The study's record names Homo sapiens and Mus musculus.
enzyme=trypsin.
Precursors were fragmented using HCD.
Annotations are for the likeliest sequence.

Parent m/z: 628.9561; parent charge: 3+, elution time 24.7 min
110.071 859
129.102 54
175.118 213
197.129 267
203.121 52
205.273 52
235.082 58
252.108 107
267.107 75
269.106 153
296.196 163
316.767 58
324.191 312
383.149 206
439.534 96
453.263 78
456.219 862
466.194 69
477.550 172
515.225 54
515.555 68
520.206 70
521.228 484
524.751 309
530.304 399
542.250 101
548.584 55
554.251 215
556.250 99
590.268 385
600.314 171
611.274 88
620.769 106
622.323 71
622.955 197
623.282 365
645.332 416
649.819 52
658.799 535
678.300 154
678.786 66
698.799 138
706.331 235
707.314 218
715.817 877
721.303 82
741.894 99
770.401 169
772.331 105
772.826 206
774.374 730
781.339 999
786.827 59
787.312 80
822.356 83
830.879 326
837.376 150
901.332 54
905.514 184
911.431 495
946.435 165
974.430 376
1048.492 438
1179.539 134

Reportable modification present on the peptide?
Yes, report cyclisation to pyroglutamate on the N-terminus.

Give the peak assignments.
175.118: y1 +R
530.304: y4 +QQV
645.332: y5 +D
774.374: y6 +E
911.431: y7 +H
456.219: y7^2
1048.492: y8 +H
524.751: y8^2
1179.539: y9 +M
590.268: y9^2
658.799: y10^2 +H
715.817: y11^2 +N
781.339: y12^2 +M
521.228: y12^3
830.879: y13^2 +V
554.251: y13^3
324.191: b3 +[Gln->pyro-Glu]-QLV
706.331: b6 +MNH
837.376: b7 +M
974.430: b8 +H
556.250: b9^2 +H
620.769: b10^2 +E
772.331: y12-18^2
772.826: y12-17^2
822.356: y13-17^2
197.129: a2
296.196: a3
946.435: a8
622.955: p-18^3
623.282: p-17^3
252.108: NH internal
267.107: HE internal
269.106: HM internal
383.149: MNH internal
520.206: NHMH internal
110.071: H immonium

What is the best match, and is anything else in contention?
#1 [Gln->pyro-Glu]-QLVMNHMHHEDQQVR (confidence 0.99)